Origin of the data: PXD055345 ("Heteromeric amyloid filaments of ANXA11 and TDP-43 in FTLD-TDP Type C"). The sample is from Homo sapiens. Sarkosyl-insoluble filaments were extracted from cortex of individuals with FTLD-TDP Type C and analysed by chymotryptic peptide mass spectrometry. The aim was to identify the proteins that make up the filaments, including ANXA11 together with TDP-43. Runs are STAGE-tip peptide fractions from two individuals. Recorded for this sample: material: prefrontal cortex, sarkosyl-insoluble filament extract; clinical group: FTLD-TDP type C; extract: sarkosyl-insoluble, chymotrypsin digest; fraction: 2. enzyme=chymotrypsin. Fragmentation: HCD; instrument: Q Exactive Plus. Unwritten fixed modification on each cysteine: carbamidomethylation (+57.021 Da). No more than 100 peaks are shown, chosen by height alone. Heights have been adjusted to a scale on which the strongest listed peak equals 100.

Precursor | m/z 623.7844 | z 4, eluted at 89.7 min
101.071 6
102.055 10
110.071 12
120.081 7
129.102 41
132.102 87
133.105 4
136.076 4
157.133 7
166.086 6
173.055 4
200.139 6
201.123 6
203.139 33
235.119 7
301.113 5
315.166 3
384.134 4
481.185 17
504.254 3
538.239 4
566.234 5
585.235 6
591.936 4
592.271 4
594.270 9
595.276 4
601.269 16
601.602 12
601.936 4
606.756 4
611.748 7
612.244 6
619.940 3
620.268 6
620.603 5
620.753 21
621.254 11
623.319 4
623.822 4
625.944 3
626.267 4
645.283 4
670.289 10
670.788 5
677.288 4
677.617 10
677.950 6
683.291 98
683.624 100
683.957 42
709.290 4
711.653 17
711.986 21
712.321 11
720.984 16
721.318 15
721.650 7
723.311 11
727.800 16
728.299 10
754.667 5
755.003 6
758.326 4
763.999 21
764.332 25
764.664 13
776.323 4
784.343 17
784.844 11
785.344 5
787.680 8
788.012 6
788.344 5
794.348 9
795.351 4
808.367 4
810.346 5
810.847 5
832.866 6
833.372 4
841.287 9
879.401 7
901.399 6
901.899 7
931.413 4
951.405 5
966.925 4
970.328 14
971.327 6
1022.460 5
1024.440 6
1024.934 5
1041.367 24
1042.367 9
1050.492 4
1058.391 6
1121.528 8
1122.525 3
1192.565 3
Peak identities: y1 +L 132.10 | y2 +A 203.14 | b2 +GD 173.06 | b3 +Q 301.11 | b5 +QH 566.23 | b7 +CD 841.29 | b8 +E 970.33 | b9 +A 1041.37 | b10^2 +K 585.24 | b11^2 +A 620.75 | b12^2 +V 670.29 | b13^2 +D 727.80 | b14^2 +I 784.34 | b15^2 +P 832.87 | b16^2 +H 901.40 | b16^3 601.27 | b17^2 +M 966.93 | b18^2 +D 1024.44 | b18^3 683.29 | b19^3 +I 720.98 | b20^3 +E 764.00 | b21^3 +A 787.68 | b11-H2O^2 611.75 | a5 538.24 | internal-AK 200.14 | internal-PH 235.12 | internal-HMD 384.13 | internal-PHMD 481.19 | internal-PHMDI 594.27 | internal-PHMDIE 723.31 | Q immonium 101.07 | E immonium 102.06 | H immonium 110.07 | y1 iso1 133.11 | internal-PHMDI iso1 595.28 | b16^3 iso1 601.60 | b16^3 iso2 601.94 | b11^2 iso1 621.25 | b12^2 iso1 670.79 | b18^3 iso1 683.62 | b18^3 iso2 683.96 | b19^3 iso1 721.32 | b19^3 iso2 721.65 | b13^2 iso1 728.30 | b20^3 iso1 764.33 | b20^3 iso2 764.66 | b14^2 iso1 784.84 | b14^2 iso2 785.34 | b21^3 iso1 788.01 | b21^3 iso2 788.34 | b15^2 iso1 833.37 | b16^2 iso1 901.90 | b8 iso1 971.33 | b18^2 iso1 1024.93 | b9 iso1 1042.37
Sequence: GDQQHCDEAKAVDIPHMDIEAL (almost certain, 99%)
PTMs: only the fixed ones; Formula: C103H162N30O38S2; Calculated mass: 2491.1108 Da; Protein's organism: Homo sapiens; Order taken from the database: G1-D2, Q4-H5, C6-D7